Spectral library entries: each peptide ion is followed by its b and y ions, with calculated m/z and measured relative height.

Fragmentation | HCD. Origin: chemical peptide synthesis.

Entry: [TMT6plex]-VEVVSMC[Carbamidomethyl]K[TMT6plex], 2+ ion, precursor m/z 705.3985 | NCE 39
329.2386 370 b1
376.2757 190 y1
458.2812 999 b2
536.3064 190 y2
557.3496 450 b3
656.4180 200 b4
667.3469 100 y3
743.4501 150 b5
754.3789 210 y4
853.4473 110 y5
874.4905 20 b6
952.5157 40 y6
1034.5212 20 b7
1081.5583 50 y7

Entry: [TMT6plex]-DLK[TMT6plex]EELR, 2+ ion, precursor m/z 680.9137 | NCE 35
175.1190 869 y1
288.2030 999 y2
345.1971 410 b1
417.2456 190 y3
458.2812 80 b2
472.7945 60 b4++
508.8187 889 y6++
537.3158 270 b5++
546.2882 50 y4
593.8578 150 b6++
815.5391 80 b3
903.5461 50 y5
944.5817 160 b4
1016.6302 210 y6
1073.6243 330 b5
1186.7084 200 b6

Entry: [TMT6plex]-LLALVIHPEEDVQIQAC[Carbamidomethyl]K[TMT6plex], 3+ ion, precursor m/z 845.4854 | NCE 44
343.2543 270 b1
376.2757 170 y1
456.3383 320 b2
495.3391 30 b7++
527.3754 769 b3
536.3064 180 y2
607.3435 190 y3
640.4595 999 b4
730.4215 60 b11++
735.4021 160 y4
739.5280 749 b5
848.4861 90 y5
852.6120 260 b6
976.5447 40 y6
989.6709 30 b7
1075.6132 20 y7
1190.6400 10 y8

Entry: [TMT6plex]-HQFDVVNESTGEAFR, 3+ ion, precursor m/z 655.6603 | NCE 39
175.1190 90 y1
184.1182 10 b1++
248.1475 140 b2++
321.6817 60 b3++
322.1874 40 y2
367.2291 220 b1
379.1952 999 b4++
393.2245 90 y3
428.7294 110 b5++
495.2877 140 b2
522.2671 20 y4
535.2850 10 b7++
579.2885 130 y5
599.8063 10 b8++
642.3561 40 b3
662.3124 10 y12++
680.3362 120 y6
757.3831 480 b4
767.3682 210 y7
856.4515 170 b5
896.4108 90 y8
955.5199 40 b6
1010.4537 200 y9
1109.5222 40 y10

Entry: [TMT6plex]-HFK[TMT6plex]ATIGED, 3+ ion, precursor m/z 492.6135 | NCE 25
134.0448 220 y1
257.6524 30 b2++
263.0874 40 y2
320.1089 160 y3
367.2291 50 b1
433.1929 90 y4
436.2813 160 b3++
471.7999 240 b4++
522.3237 739 b5++
578.8658 999 b6++
607.3765 829 b7++
671.8978 539 b8++